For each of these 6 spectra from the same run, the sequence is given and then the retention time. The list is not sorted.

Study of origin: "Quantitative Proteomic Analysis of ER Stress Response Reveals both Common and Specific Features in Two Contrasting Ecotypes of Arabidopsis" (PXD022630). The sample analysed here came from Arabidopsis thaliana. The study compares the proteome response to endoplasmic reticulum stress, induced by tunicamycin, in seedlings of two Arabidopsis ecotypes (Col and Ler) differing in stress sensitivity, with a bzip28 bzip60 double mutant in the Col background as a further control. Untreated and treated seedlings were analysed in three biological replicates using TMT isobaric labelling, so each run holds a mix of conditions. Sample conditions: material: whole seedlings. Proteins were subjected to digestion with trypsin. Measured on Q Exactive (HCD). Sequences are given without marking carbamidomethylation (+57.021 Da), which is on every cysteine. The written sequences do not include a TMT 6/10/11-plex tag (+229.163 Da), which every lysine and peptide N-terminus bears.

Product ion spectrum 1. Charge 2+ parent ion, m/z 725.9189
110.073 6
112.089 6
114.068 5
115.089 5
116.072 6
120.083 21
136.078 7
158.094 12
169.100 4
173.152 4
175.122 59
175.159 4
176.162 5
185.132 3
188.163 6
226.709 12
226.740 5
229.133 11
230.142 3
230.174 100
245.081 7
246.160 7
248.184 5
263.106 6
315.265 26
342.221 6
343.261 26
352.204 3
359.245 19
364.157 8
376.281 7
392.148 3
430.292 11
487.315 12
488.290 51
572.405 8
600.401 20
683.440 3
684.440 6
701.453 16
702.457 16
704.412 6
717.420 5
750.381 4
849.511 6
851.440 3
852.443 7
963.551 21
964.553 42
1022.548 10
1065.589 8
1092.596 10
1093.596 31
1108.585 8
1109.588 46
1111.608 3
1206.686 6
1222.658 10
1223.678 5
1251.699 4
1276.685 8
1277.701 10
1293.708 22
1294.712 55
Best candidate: ISGLTFDELAR
Conf.: confident
Annotated peaks: 175.122 (y1) | 246.160 (y2) | 359.245 (y3) | 488.290 (y4) | 851.440 (y7) | 1108.585 (y10) | 343.261 (b1) | 430.292 (b2) | 487.315 (b3) | 600.401 (b4) | 701.453 (b5) | 963.551 (b7) | 1092.596 (b8) | 158.094 (y1-NH3) | 229.133 (y2-NH3) | 342.221 (y3-NH3) | 683.440 (b5-H2O) | 315.265 (a1) | 572.405 (a4) | 185.132 (LA internal) | 245.081 (DE internal) | 263.106 (FD internal) | 364.157 (TFD internal) | 392.148 (FDE internal) | 112.089 (Imm-R-NH3) | 120.083 (Imm-F) | 230.174 (cleaved tag)
Elution time: 34.9 minutes

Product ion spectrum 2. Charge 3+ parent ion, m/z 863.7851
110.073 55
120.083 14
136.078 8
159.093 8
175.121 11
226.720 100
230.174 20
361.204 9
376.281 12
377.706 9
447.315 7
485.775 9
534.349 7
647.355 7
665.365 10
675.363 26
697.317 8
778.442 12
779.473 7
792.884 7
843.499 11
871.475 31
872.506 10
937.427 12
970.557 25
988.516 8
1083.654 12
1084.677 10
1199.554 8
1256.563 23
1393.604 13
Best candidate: NETTPVVLLHGFDSSCLEWR
Conf.: confident
Annotated peaks: 175.121 (y1) | 361.204 (y2) | 937.427 (y7) | 1199.554 (y9) | 1256.563 (y10) | 1393.604 (y11) | 697.317 (y11 2+) | 675.363 (b4) | 871.475 (b6) | 970.557 (b7) | 1083.654 (b8) | 843.499 (a6) | 110.073 (Imm-H) | 120.083 (Imm-F) | 159.093 (Imm-W) | 230.174 (cleaved tag)
Elution time: 40.0 minutes

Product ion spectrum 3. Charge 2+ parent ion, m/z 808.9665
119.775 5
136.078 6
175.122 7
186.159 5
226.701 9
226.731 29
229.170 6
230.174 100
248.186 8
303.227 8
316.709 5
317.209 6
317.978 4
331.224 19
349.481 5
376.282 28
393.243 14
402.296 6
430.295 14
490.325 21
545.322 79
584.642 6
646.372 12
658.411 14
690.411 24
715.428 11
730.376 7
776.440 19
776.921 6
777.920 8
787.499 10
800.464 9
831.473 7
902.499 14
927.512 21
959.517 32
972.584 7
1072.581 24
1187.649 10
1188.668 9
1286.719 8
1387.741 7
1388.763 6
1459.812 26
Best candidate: TVDIGPDAENK
Conf.: confident
Annotated peaks: 376.282 (y1) | 490.325 (y2) | 690.411 (y4) | 902.499 (y6) | 959.517 (y7) | 1187.649 (y9) | 1286.719 (y10) | 331.224 (b1) | 430.295 (b2) | 545.322 (b3) | 658.411 (b4) | 715.428 (b5) | 927.512 (b7) | 303.227 (a1) | 402.296 (a2) | 800.464 (prec-NH3 2+) | 230.174 (cleaved tag) | 1188.668 (y9 13C)
Elution time: 17.2 minutes

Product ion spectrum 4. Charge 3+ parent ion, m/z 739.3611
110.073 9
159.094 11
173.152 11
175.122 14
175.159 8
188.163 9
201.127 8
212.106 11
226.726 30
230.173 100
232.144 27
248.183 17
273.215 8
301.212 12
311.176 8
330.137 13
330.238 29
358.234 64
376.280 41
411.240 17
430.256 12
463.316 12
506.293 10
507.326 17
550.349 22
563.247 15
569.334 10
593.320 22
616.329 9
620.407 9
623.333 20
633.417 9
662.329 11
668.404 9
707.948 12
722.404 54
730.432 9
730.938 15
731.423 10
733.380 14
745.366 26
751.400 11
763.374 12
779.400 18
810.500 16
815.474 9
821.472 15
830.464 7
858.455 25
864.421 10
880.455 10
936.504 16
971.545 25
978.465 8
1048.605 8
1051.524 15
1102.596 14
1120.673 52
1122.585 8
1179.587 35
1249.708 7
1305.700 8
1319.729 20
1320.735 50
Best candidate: FESWTQETNTTVSEDGR
Conf.: confident
Annotated peaks: 175.122 (y1) | 232.144 (y2) | 563.247 (y5) | 662.329 (y6) | 763.374 (y7) | 864.421 (y8) | 978.465 (y9) | 506.293 (b2) | 593.320 (b3) | 779.400 (b4) | 880.455 (b5) | 330.137 (y3-NH3) | 745.366 (y7-H2O) | 751.400 (a4) | 159.094 (Imm-W) | 230.173 (cleaved tag)
Elution time: 23.8 minutes

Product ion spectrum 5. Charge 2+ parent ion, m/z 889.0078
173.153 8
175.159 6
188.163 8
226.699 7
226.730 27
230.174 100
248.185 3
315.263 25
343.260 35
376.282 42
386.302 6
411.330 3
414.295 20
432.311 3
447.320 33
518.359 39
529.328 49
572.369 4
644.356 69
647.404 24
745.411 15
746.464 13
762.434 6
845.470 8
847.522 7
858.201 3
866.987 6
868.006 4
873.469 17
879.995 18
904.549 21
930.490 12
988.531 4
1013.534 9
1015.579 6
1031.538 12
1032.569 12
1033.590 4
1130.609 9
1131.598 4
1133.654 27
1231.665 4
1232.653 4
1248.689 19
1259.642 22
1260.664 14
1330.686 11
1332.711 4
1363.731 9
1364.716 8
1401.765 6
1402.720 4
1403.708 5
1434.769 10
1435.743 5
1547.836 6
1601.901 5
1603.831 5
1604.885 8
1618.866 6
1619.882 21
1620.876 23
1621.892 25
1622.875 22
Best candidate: LADDTQGTVEAAK
Conf.: confident
Annotated peaks: 376.282 (y1) | 447.320 (y2) | 518.359 (y3) | 647.404 (y4) | 847.522 (y6) | 904.549 (y7) | 1133.654 (y9) | 1248.689 (y10) | 343.260 (b1) | 414.295 (b2) | 529.328 (b3) | 644.356 (b4) | 745.411 (b5) | 873.469 (b6) | 930.490 (b7) | 1031.538 (b8) | 1130.609 (b9) | 1259.642 (b10) | 1330.686 (b11) | 1015.579 (y8-NH3) | 1231.665 (y10-NH3) | 1013.534 (b8-H2O) | 315.263 (a1) | 386.302 (a2) | 845.470 (a6) | 879.995 (prec-H2O 2+) | 230.174 (cleaved tag) | 1131.598 (b9 13C) | 1232.653 (y10-NH3 13C) | 1260.664 (b10 13C)
Elution time: 16.0 minutes

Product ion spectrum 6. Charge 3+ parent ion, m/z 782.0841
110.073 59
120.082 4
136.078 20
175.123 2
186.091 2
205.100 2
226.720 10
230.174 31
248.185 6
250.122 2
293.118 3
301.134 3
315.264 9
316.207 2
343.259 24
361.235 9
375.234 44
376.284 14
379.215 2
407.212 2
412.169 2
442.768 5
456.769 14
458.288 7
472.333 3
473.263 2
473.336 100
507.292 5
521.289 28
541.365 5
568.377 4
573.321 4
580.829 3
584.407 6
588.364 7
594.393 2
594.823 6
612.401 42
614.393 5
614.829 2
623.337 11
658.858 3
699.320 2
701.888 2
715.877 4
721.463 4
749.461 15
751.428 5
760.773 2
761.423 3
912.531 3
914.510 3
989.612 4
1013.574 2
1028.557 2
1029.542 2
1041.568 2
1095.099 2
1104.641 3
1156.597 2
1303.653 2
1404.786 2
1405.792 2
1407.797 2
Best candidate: IPTAHYEFGANYYDPK
Conf.: confident
Annotated peaks: 376.284 (y1) | 473.336 (y2) | 588.364 (y3) | 751.428 (y4) | 914.510 (y5) | 1028.557 (y6) | 1156.597 (y8) | 1303.653 (y9) | 343.259 (b1) | 541.365 (b3) | 612.401 (b4) | 749.461 (b5) | 375.234 (b5 2+) | 912.531 (b6) | 456.769 (b6 2+) | 1041.568 (b7) | 521.289 (b7 2+) | 594.823 (b8 2+) | 623.337 (b9 2+) | 658.858 (b10 2+) | 715.877 (b11 2+) | 594.393 (b4-H2O) | 315.264 (a1) | 584.407 (a4) | 721.463 (a5) | 1013.574 (a7) | 186.091 (AN internal) | 205.100 (FG internal) | 293.118 (YE internal) | 301.134 (HY internal) | 407.212 (PTAH internal) | 699.320 (PTAHYE internal) | 110.073 (Imm-H) | 120.082 (Imm-F) | 136.078 (Imm-Y) | 230.174 (cleaved tag)
Elution time: 27.6 minutes